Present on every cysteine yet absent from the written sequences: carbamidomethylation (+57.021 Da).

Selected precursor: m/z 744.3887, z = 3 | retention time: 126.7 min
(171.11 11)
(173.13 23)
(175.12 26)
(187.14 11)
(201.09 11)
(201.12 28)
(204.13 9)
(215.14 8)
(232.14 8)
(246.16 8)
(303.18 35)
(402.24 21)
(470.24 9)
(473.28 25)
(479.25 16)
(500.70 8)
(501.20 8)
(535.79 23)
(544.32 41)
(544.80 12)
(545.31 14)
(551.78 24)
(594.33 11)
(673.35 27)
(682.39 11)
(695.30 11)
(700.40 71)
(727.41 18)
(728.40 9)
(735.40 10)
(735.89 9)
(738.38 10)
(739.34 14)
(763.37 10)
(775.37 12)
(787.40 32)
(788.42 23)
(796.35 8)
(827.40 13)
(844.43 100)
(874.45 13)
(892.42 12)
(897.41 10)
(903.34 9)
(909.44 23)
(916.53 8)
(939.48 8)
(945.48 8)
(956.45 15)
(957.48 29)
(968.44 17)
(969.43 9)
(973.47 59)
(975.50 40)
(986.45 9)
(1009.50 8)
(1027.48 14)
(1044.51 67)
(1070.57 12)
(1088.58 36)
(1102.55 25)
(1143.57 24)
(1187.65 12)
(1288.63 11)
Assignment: VTIN(deam)KDTTTIVAEGNEAAVGAR - highly likely
Modifications: deamidation on N4
Monoisotopic mass: 2230.1441 Da
Cleavages seen: 14 of 21
Stretches of unproven order: V1-T2, I3-T8, N15-E16
Assignments: 844.43: y9; 1044.51: y11; 973.47: y10; 544.32: y6; 975.50: b9; 1088.58: b10; 303.18: y3; 787.40: y8; 957.48: b9-H2O; 201.12: b2; 175.12: y1; 473.28: y5; 1143.57: y12; 535.79: b10-H2O 2+; 173.13: a2; 402.24: y4; 479.25: b9-H2O 2+; 1027.48: y11-NH3; 874.45: b8; 827.40: y9-NH3; 544.80: b10 2+; 1187.65: b11; 1070.57: b10-H2O; 201.09: AE internal; 187.14: TI-CO internal; 171.11: VA internal; 594.33: b11 2+; 738.38: parent-H2O 3+; 246.16: y2; 215.14: TI internal

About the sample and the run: For digestion, trypsin was used. Measured on Q Exactive (HCD).